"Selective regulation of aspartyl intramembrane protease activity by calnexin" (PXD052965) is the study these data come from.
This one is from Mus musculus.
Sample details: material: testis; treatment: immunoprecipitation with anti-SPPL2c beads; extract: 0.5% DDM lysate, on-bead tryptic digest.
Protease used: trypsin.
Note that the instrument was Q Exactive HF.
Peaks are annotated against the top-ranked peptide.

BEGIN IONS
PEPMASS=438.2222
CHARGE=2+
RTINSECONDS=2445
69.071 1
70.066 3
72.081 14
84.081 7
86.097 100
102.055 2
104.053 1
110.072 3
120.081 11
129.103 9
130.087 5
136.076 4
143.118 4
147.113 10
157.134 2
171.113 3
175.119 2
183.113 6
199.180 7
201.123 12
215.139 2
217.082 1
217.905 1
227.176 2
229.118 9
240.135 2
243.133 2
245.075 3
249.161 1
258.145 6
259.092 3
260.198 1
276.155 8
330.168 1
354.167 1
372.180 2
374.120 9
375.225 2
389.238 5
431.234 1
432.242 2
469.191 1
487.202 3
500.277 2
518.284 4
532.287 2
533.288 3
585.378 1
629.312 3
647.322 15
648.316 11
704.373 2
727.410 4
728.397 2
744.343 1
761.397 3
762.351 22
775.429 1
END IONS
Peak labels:
147.11 y1
276.16 y2
389.24 y3
518.28 y4
647.32 y5
762.35 y6
229.12 b2
487.20 b4
129.10 y1-H2O
130.09 y1-NH3
258.15 y2-H2O
500.28 y4-H2O
629.31 y5-H2O
744.34 y6-H2O
469.19 b4-H2O
201.12 a2
330.17 a3
215.14 internal-EI-CO
217.08 internal-DE-CO
243.13 internal-EI
245.08 internal-DE
259.09 internal-EE
354.17 internal-EEI-H2O
372.18 internal-EEI
374.12 internal-DEE
84.08 imm(K-NH3)
86.10 imm(L/I)
102.06 imm(E)
648.32 y5 iso1
Best hit: LDEEIEK
Estimated probability: 45%
Competing matches: IDEELEK, probability 45%; VEEELEK, probability 5%
Measured neutral mass: 874.430 Da